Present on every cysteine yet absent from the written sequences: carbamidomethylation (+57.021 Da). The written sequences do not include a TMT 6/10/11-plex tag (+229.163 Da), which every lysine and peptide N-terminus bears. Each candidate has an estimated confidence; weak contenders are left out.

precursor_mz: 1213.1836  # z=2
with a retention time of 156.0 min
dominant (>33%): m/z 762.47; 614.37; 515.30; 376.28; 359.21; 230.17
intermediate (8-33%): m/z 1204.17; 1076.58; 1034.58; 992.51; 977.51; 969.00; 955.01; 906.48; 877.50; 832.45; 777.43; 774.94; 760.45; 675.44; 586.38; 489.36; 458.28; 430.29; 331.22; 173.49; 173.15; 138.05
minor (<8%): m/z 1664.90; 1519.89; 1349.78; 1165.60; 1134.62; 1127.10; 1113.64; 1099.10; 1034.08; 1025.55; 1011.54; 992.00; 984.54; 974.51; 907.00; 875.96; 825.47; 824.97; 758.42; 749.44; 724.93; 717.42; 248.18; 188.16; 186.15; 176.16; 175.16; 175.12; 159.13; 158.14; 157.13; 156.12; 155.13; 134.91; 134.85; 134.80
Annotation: 230.17 [whole tag], 331.22 [a1], 359.21 [b1], 376.28 [y1], 430.29 [a2], 458.28 [b2], 489.36 [y2], 515.30 [b3], 586.38 [a4], 614.37 [b4], 675.44 [y3], 717.42 [b9 2+], 724.93 [y8 2+], 749.44 [a5], 760.45 [y9 2+], 762.47 [y4], 774.94 [b10 2+], 777.43 [b5], 824.97 [y10 2+], 825.47 [y10 2+ isotope], 832.45 [b11 2+], 875.96 [b12 2+], 877.50 [y5], 906.48 [b6], 969.00 [b13 2+], 974.51 [y6-H2O], 977.51 [b7], 984.54 [y13 2+], 992.51 [y6], 1025.55 [b14 2+], 1034.08 [y14 2+], 1034.58 [y14 2+ isotope], 1076.58 [b8], 1204.17 [precursor-H2O 2+], 1349.78 [y7], 1519.89 [y9]
Sequences that fit:
#1 EVGVYEAVKDDSWLK	99%
Mods: only the fixed ones
Precursor mass error: +0.7 ppm
Bond coverage: 14 of 14
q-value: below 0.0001
Neutral mass: 2424.353 Da
Order taken from the database: none

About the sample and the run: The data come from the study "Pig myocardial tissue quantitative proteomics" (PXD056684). Sample origin: Sus scrofa domesticus. Experimental condition: strain: Large White; material: myocardial tissue. Proteins were cut into peptides with trypsin. Peptides were fragmented with HCD and the spectra were recorded on Orbitrap Fusion.